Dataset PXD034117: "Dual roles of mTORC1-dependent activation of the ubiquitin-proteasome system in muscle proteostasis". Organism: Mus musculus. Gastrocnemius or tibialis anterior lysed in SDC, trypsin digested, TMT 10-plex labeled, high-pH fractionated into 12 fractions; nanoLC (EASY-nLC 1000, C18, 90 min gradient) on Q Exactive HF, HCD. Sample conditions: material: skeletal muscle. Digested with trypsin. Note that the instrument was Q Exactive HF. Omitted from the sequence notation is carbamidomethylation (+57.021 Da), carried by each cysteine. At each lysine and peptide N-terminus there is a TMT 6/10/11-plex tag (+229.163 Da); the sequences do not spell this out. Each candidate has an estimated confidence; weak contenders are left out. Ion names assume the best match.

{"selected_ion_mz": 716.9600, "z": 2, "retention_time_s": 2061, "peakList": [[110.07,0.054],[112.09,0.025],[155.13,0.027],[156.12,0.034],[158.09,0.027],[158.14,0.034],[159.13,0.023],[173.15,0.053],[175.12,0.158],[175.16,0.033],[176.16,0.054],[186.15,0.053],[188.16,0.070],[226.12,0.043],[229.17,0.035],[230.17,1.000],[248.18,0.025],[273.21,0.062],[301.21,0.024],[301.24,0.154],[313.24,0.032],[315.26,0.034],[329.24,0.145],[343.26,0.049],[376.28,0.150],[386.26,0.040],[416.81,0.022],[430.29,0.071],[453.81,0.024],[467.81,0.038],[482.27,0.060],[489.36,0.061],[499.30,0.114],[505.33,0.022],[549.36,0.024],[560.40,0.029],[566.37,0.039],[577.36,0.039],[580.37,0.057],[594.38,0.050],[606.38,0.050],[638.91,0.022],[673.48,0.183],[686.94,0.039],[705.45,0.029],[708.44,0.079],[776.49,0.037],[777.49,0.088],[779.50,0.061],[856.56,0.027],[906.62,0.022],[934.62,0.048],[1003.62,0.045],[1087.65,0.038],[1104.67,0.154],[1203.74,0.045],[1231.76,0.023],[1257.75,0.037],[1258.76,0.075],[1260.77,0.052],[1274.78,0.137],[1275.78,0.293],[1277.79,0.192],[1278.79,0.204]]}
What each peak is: {"175.12": "y1 +R", "499.30": "y4 +PQV", "856.56": "y5 +K", "1003.62": "y6 +F", "1104.67": "y7 +T", "329.24": "b1 +V", "430.29": "b2 +T", "577.36": "b3 +F", "934.62": "b4 +K", "467.81": "b4++", "580.37": "b6++ +PQ", "158.09": "y1-NH3", "482.27": "y4-NH3", "1087.65": "y7-NH3", "301.24": "a1", "549.36": "a3", "906.62": "a4", "708.44": "parent-NH3++", "606.38": "internal-TFK", "112.09": "R-NH3 immonium", "230.17": "cleaved tag"}
Ranking: {"VTFKPQVR": "near certain"}
Monoisotopic mass: 1431.8968 Da; Precursor mass error: +6.1 ppm; Explained intensity: 47%; Bonds covered: 6 of 7; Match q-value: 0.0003; Order not fixed by the main ion series: P5-Q6